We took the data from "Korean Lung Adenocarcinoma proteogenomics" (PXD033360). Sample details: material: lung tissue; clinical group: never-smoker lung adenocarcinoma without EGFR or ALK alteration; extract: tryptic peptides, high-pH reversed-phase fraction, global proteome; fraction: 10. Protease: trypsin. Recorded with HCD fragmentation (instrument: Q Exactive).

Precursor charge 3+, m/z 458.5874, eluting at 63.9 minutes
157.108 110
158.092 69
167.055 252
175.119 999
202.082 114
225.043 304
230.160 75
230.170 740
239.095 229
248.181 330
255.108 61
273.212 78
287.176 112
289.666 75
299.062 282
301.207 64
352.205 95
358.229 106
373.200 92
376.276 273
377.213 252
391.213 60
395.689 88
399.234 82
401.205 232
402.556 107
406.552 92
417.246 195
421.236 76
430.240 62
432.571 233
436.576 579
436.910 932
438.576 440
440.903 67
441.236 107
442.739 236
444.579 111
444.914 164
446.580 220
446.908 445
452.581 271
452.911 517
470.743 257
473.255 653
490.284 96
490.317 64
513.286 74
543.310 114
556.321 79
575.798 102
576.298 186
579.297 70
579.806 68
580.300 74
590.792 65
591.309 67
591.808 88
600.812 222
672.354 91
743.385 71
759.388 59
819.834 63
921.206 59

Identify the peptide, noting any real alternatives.
#1 [TMT6plex]-AGDRGDRLER (98%)

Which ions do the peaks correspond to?
175.12 [y1], 417.25 [y3], 287.18 [y4++], 373.20 [y6++], 301.21 [b1], 358.23 [b2], 473.26 [b3], 401.21 [b6++], 157.11 [y1-H2O], 158.09 [y1-NH3], 399.23 [y3-H2O], 556.32 [y4-NH3], 442.74 [y7-NH3++], 470.74 [b7-NH3++], 591.31 [b9-H2O++], 591.81 [b9-NH3++], 273.21 [a1], 452.58 [precursor-H2O+++], 452.91 [precursor-NH3+++], 230.17 [whole tag]

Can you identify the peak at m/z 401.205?
Peak m/z 401.205 -> b6++: the first 6 residues (AGDRGD), charge 2+.

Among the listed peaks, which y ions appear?
y1, y3, y4 and y6.